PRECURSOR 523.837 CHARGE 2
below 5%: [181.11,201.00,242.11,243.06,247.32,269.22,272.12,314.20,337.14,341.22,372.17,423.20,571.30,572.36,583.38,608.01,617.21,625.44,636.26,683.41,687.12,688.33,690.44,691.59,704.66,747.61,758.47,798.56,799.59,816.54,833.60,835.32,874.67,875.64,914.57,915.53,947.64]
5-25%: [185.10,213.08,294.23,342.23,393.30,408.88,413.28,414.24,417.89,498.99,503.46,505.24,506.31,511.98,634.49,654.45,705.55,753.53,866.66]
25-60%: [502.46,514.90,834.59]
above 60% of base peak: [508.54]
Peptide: VLEALQVLR[Label:13C(6)] (99%)
Modifications: a heavy SILAC label on R9
Calculated monoisotopic mass: 1045.6591 Da
Backbone bonds with an ion: 7 of 8
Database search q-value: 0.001
From protein: WD repeat-containing protein 26 (WDR26, Q9H7D7)
Residues: 229-237
Organism: Homo sapiens
Identified fragments: y1 181.11, a2 185.10, b2 213.08, y2 294.23, a3 314.20, b3 342.23, y3 393.30, b4 413.28, y7++ 417.89, parent-H2O++ 514.90, y5 634.49, b6 654.45, y6 705.55, b7 753.53, y7 834.59, b8 866.66, y8 947.64

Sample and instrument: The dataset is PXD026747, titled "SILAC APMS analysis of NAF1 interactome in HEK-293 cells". Sampled organism(s): Homo sapiens. Experimental condition: strain: Flp-In T-REx 293; material: cells; time: 3 h induction. The protease used was trypsin. Recorded on LTQ Orbitrap Elite. Expect fragment mass errors of up to 0.5 m/z.